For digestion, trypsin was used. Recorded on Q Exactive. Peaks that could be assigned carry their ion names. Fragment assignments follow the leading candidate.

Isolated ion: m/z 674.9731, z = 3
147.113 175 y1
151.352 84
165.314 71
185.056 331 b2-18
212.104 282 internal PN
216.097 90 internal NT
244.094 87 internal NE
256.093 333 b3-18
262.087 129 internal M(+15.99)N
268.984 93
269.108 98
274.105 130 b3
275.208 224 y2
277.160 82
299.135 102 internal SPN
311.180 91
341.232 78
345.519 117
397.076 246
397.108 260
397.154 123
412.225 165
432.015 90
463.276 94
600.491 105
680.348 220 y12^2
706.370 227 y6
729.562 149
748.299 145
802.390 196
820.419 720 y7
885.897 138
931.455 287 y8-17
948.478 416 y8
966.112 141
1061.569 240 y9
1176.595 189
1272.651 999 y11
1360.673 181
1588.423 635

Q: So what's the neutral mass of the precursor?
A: Computed: 2021.897 Da. Method: (m/z − 1.00728) × 3.

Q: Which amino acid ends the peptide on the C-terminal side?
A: K = lysine.

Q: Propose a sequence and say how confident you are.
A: DSAM(+15.99)NESPNIQNTNTDKK
How sure: 0.99